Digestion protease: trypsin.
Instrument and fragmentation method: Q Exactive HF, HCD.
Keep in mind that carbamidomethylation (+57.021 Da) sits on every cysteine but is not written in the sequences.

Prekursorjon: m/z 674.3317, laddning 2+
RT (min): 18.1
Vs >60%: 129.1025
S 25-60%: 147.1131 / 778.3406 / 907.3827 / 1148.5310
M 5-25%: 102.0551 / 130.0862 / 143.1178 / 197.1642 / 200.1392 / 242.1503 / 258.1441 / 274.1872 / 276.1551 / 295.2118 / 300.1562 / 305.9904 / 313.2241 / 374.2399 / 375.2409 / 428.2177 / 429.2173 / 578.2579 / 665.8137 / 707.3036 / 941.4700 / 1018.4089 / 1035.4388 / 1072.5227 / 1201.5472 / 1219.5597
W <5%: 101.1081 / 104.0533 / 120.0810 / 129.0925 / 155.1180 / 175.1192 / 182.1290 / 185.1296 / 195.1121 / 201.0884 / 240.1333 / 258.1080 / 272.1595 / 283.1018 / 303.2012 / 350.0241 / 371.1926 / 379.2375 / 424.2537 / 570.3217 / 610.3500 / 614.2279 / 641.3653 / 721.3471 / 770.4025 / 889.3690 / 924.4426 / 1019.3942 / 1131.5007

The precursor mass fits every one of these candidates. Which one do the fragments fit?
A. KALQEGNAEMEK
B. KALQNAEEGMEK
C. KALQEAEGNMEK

(C)

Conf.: 99%
Fragment ions:
* 147.1131 = y1+ +K
* 276.1551 = y2+ +E
* 578.2579 = y5+ +GNM
* 707.3036 = y6+ +E
* 778.3406 = y7+ +A
* 907.3827 = y8+ +E
* 1035.4388 = y9+ +Q
* 1148.5310 = y10+ +L
* 1219.5597 = y11+ +A
* 200.1392 = b2+ +KA
* 313.2241 = b3+ +L
* 570.3217 = b5+ +QE
* 641.3653 = b6+ +A
* 770.4025 = b7+ +E
* 941.4700 = b9+ +GN
* 1072.5227 = b10+ +M
* 1201.5472 = b11+ +E
* 129.1025 = y1-H2O+
* 130.0862 = y1-NH3+
* 258.1441 = y2-H2O+
* 889.3690 = y8-H2O+
* 1018.4089 = y9-NH3+
* 1131.5007 = y10-NH3+
* 182.1290 = b2-H2O+
* 295.2118 = b3-H2O+
* 424.2537 = b4-NH3+
* 924.4426 = b9-NH3+
* 101.1081 = a1+
* 665.8137 = precursor-NH3++
* 185.1296 = int. AL
* 201.0884 = int. EA
* 242.1503 = int. LQ
* 258.1080 = int. QE
* 371.1926 = int. LQE
* 102.0551 = E immonium
* 104.0533 = M immonium